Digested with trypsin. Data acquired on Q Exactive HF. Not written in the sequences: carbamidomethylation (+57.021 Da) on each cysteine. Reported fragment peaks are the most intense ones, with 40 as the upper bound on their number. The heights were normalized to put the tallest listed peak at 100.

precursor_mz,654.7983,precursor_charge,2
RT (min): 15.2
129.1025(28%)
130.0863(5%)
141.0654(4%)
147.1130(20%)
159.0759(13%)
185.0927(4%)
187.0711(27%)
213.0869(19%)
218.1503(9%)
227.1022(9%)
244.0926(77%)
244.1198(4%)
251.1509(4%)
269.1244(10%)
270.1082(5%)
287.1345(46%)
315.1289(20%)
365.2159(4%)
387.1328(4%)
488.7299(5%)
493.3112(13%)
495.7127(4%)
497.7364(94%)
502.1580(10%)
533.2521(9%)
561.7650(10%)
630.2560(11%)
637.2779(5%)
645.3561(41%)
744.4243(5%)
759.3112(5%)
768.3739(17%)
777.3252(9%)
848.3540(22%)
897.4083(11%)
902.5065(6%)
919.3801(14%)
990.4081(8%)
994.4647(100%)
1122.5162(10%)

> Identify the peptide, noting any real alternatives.
GEGAPECDKFAK (0.99)

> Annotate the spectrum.
y1-H2O = 129.1025 | y1-NH3 = 130.0863 | y1 = 147.1130 | a2 = 159.0759 | b2 = 187.0711 | y2 = 218.1503 | internal PE = 227.1022 | b3 = 244.0926 | a4 = 287.1345 | b4 = 315.1289 | y3 = 365.2159 | internal PEC = 387.1328 | y8-H2O++ = 488.7299 | y4 = 493.3112 | y8++ = 497.7364 | internal PECD = 502.1580 | y9++ = 533.2521 | y10++ = 561.7650 | internal PECDK = 630.2560 | y6 = 768.3739 | internal PECDKF = 777.3252 | y7 = 897.4083 | y8 = 994.4647 | y10 = 1122.5162

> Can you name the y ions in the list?
y1, y2, y3, y4, y6, y7, y8, y9 and y10.